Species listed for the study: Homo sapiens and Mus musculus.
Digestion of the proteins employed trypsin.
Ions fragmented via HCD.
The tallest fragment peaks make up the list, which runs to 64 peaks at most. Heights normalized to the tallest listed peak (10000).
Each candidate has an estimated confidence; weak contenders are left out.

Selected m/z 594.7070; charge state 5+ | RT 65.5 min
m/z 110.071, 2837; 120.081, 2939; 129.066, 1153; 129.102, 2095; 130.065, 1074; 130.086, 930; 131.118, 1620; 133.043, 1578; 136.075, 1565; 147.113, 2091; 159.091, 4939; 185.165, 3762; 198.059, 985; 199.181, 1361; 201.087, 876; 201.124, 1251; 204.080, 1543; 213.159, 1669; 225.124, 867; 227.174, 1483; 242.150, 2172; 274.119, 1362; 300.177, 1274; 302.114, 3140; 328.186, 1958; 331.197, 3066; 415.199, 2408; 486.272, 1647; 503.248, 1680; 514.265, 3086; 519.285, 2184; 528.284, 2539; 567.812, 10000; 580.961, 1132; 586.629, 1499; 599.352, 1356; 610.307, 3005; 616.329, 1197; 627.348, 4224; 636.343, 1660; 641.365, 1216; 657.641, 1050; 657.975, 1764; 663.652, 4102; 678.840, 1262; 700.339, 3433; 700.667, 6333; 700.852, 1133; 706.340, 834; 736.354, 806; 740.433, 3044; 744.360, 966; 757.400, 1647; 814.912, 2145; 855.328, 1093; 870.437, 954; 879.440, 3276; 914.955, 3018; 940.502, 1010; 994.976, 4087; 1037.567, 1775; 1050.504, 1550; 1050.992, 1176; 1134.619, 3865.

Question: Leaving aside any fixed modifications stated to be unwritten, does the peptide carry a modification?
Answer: Yes. Present: carbamidomethylation on C9.

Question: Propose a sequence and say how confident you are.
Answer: LVDWIILQC(+57.02)AEDIEHPPPGRAHFQK [very high]

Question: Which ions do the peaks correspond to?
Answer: imm. H 110.07; imm. F 120.08; y1-H2O 129.10; y1-NH3 130.09; imm. C(cam) 133.04; y1 147.11; imm. W 159.09; a2 185.17; II-CO internal 199.18; AE internal 201.09; b2 213.16; II internal 227.17; LQ internal 242.15; DW-CO internal 274.12; DW internal 302.11; b3 328.19; DWI internal 415.20; a4 486.27; b4 514.27; y9^2 519.29; DWII internal 528.28; y10^2 567.81; y15^3 586.63; a5 599.35; y16^3 610.31; PPGRAH internal 616.33; b5 627.35; y11^2 636.34; y17^3 663.65; y12^2 700.85; y18^3 706.34; b6 740.43; y13^2 757.40; y14^2 814.91; y15-H2O^2 870.44; y15^2 879.44; y16^2 914.96; y8 940.50; y17^2 994.98; y9 1037.57; y18-NH3^2 1050.50; y10 1134.62

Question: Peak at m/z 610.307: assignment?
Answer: The ion observed at m/z 610.307 is y16^3. It represents the last 16 residues (AEDIEHPPPGRAHFQK), charge 3+.

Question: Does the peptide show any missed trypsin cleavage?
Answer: Yes, 1; the enzyme did not cut after R20.

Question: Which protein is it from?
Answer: Transgelin-3 (TAGLN3, Q9UI15, Homo sapiens), residues 30 to 54; it is shared, with other genes numbering 2.

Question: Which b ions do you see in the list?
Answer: b2, b3, b4, b5 and b6.